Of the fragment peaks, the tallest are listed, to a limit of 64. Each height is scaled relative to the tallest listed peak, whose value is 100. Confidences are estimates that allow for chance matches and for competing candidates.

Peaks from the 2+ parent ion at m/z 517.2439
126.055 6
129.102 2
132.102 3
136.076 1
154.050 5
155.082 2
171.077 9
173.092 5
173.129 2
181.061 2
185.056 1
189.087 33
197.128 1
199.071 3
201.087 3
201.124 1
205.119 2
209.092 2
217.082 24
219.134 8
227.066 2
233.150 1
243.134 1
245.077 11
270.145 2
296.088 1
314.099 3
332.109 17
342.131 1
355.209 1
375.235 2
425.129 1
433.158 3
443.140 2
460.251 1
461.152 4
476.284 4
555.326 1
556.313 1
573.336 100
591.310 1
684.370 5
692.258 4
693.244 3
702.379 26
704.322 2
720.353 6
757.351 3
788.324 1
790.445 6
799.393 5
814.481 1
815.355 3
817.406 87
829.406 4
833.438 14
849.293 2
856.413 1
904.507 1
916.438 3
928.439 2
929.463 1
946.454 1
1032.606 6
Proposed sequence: SEDEPTRSL, 99%
Modified residues: none
Chemical formula: C41H68N12O19
Theoretical neutral mass: 1032.4724 Da
Mass error: +0.8 ppm
Explained intensity: 76%
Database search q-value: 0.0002
Neutral mass: 1032.473 Da
Stretches of unproven order: none
Fragment matches:
132.10 y1
189.09 a2
199.07 b2-H2O
201.12 y2-H2O
217.08 b2
219.13 y2
227.07 internal-ED-H2O
245.08 internal-ED
314.10 b3-H2O
332.11 b3
342.13 internal-DEP
355.21 internal-PTR
375.24 y3
433.16 a4
443.14 b4-H2O
461.15 b4
476.28 y4
555.33 y5-H2O
556.31 y5-NH3
573.34 y5
684.37 y6-H2O
702.38 y6
799.39 y7-H2O
815.36 b7
817.41 y7
928.44 y8-H2O
946.45 y8

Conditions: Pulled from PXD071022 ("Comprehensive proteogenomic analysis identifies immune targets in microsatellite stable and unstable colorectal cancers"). The biological source of the sample is Homo sapiens. Proteolytic digestion was not part of the sample preparation. Run on Orbitrap Ascend.